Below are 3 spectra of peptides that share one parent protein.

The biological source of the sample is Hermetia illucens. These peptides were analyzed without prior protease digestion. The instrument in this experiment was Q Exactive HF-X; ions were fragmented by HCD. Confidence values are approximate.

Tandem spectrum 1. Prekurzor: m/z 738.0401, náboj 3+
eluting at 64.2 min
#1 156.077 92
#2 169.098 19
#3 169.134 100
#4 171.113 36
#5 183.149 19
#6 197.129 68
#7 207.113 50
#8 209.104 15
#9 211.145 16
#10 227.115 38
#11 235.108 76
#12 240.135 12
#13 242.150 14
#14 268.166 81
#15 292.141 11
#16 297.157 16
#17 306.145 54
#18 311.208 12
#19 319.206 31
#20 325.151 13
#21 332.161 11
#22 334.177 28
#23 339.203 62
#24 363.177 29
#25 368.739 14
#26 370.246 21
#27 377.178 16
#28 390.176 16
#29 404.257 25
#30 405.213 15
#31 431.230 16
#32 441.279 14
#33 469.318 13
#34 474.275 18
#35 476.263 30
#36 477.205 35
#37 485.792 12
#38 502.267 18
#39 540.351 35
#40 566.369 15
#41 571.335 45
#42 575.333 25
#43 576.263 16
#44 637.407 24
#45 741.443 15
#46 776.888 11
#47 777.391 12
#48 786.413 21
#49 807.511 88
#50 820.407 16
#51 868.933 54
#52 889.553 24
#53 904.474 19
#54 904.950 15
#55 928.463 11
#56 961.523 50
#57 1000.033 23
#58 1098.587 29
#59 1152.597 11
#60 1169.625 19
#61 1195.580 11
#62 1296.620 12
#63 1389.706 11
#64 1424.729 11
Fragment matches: 571.335 (y4) | 741.443 (y6) | 961.523 (y8) | 1098.587 (y9) | 1169.625 (y10) | 1389.706 (y12) | 776.888 (y13^2+) | 820.407 (y14^2+) | 868.933 (y15^2+) | 171.113 (b2) | 334.177 (b3) | 405.213 (b4) | 1152.597 (y10-NH3) | 240.135 (internal AAP) | 268.166 (internal GIP) | 306.145 (internal YAA) | 431.230 (internal YGIP) | 777.391 (y13^2+ iso1)
Likeliest peptide: AVYAAPSYGYAHGYGIPIWR
ID confidence: firm, 99%

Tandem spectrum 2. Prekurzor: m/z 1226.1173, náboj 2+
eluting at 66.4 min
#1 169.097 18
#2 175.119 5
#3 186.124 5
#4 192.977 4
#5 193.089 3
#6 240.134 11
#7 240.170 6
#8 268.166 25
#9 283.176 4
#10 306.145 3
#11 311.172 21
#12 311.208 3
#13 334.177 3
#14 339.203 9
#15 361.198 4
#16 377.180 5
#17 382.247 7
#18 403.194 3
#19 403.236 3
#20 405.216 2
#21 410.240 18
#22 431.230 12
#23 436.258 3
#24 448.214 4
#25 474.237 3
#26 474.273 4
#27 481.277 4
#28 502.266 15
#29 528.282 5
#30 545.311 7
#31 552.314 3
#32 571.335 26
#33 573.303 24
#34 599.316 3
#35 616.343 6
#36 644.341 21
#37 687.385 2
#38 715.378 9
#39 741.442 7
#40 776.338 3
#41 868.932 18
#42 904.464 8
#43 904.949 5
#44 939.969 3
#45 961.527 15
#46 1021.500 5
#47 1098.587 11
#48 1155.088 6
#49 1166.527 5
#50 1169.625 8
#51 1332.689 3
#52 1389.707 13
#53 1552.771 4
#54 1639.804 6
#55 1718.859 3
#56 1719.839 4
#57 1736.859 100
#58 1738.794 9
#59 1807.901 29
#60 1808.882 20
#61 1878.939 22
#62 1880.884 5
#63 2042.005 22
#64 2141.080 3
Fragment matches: 175.119 (y1) | 361.198 (y2) | 571.335 (y4) | 741.442 (y6) | 961.527 (y8) | 1098.587 (y9) | 1169.625 (y10) | 1332.689 (y11) | 1389.707 (y12) | 1552.771 (y13) | 1639.804 (y14) | 1736.859 (y15) | 868.932 (y15^2+) | 1807.901 (y16) | 1878.939 (y17) | 939.969 (y17^2+) | 2042.005 (y18) | 1021.500 (y18^2+) | 2141.080 (y19) | 1155.088 (y21^2+) | 240.134 (b3) | 311.172 (b4) | 410.240 (b5) | 573.303 (b6) | 644.341 (b7) | 715.378 (b8) | 1880.884 (b19) | 1718.859 (y15-H2O) | 1719.839 (y15-NH3) | 283.176 (a4) | 382.247 (a5) | 545.311 (a6) | 616.343 (a7) | 687.385 (a8) | 169.097 (internal AP) | 268.166 (internal PAV) | 306.145 (internal YAA) | 334.177 (internal AVY) | 339.203 (internal APAV) | 405.216 (internal AVYA) | 431.230 (internal PAVY) | 502.266 (internal PAVYA)
Likeliest peptide: AAPAVYAAPSYGYAHGYGIPIWR
ID confidence: firm, 99%

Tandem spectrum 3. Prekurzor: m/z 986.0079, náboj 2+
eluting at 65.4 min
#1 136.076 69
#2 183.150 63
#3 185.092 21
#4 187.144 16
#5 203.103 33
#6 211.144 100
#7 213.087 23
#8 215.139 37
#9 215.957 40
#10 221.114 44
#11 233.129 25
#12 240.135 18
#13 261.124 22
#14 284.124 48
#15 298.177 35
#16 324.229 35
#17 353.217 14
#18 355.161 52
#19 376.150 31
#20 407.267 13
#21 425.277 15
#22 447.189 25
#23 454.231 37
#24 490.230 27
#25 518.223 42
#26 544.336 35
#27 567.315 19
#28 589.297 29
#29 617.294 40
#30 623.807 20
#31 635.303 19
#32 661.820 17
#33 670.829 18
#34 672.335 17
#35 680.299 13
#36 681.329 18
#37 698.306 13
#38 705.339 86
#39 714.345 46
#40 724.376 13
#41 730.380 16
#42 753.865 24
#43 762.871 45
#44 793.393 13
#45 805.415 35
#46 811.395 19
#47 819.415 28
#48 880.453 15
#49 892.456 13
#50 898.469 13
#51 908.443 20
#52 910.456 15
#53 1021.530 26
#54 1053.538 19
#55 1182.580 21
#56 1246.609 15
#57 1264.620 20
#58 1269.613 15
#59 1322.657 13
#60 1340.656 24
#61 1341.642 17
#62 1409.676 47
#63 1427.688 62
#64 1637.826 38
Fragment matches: 221.114 (y2) | 544.336 (y5) | 261.124 (b2) | 376.150 (b3) | 447.189 (b4) | 518.223 (b5) | 617.294 (b6) | 730.380 (b7) | 1053.538 (b10) | 1182.580 (b11) | 1269.613 (b12) | 1340.656 (b13) | 670.829 (b13^2+) | 1427.688 (b14) | 714.345 (b14^2+) | 762.871 (b15^2+) | 1637.826 (b16) | 819.415 (b16^2+) | 203.103 (y2-H2O) | 898.469 (b9-H2O) | 661.820 (b13-H2O^2+) | 1409.676 (b14-H2O) | 705.339 (b14-H2O^2+) | 753.865 (b15-H2O^2+) | 233.129 (a2) | 490.230 (a5) | 589.297 (a6) | 183.150 (internal PL-CO) | 185.092 (internal SP) | 187.144 (internal IT-CO) | 211.144 (internal PL) | 213.087 (internal PD) | 215.139 (internal IT) | 284.124 (internal PDA) | 298.177 (internal SPL) | 324.229 (internal PLI) | 355.161 (internal PDAA) | 425.277 (internal PLIT) | 454.231 (internal PDAAV) | 567.315 (internal PDAAVL) | 136.076 (Imm-Y)
Likeliest peptide: YPDAAVLSVHESASPLITT
ID confidence: firm, 99%

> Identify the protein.
Uncharacterized protein (HERILL_LOCUS4010, A0A7R8UHX2).

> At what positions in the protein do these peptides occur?
YPDAAVLSVHESASPLITT (22-40), AAPAVYAAPSYGYAHGYGIPIWR (57-79), AVYAAPSYGYAHGYGIPIWR (60-79).

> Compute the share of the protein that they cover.
49% coverage, from 42 of 85 residues.